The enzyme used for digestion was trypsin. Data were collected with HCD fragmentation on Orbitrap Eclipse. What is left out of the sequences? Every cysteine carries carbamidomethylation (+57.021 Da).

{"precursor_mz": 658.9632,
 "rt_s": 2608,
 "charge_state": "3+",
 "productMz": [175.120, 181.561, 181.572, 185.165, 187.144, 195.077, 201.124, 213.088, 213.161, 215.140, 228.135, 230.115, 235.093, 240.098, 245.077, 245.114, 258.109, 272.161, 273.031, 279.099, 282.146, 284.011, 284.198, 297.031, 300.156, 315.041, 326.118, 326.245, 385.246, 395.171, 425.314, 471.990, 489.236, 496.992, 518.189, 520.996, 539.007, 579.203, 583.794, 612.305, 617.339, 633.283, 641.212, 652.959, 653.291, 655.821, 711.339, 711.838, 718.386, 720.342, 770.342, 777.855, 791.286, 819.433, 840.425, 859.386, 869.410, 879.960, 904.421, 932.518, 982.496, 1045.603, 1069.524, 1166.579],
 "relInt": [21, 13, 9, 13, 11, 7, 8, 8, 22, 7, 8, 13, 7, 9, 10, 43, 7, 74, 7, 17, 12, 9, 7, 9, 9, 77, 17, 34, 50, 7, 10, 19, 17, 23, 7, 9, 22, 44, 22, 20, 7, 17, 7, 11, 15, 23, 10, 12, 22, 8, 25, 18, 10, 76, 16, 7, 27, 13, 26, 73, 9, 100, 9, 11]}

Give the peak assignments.
326.118 -> y2 | 633.283 -> y4 | 770.342 -> y5 | 869.410 -> y6 | 982.496 -> y7 | 1069.524 -> y8 | 1166.579 -> y9 | 583.794 -> y9++ | 612.305 -> y10++ | 655.821 -> y11++ | 720.342 -> y12++ | 777.855 -> y13++ | 859.386 -> y14++ | 258.109 -> b2 | 711.339 -> y12-H2O++ | 240.098 -> b2-H2O | 518.189 -> b4-H2O | 791.286 -> b7-H2O | 230.115 -> a2 | 652.959 -> parent-H2O+++ | 653.291 -> parent-NH3+++ | 711.838 -> y12-H2O++ isotope

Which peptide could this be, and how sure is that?
QEYDESGPSIVHHK(+42.01)CF (prob. 99%)